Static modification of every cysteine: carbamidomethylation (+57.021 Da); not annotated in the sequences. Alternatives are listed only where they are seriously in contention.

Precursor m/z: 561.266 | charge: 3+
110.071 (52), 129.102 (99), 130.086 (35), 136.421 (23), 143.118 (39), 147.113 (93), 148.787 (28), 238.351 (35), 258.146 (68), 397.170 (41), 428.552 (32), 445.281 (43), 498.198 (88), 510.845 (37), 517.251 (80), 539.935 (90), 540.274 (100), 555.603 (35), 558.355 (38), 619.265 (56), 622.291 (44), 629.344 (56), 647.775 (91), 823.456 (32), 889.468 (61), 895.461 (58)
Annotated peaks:
- y1, 147.11
- y4, 445.28
- y5, 558.36
- y8, 889.47
- b4, 517.25
- b6^2, 397.17
- b8^2, 498.20
- b10^2, 619.27
- b11^2, 647.78
- y1-H2O, 129.10
- y1-NH3, 130.09
- y2-NH3, 258.15
- precursor-CH4SO^3, 539.94
- H immonium, 110.07
- precursor-CH4SO^3 M+1, 540.27
Candidate sequences:
1) HIEHM[Oxidation]ESDELGLQK (0.99)
Matched intensity: 71%; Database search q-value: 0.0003; Species: Homo sapiens; Order taken from the database: H1-H4, M5-E6, S7-D8, L12-Q13

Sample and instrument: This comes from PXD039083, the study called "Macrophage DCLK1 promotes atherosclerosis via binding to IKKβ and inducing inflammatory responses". Taxonomy: Homo sapiens. Peptides were generated by digestion with trypsin. Spectra were recorded on Q Exactive Plus using HCD fragmentation.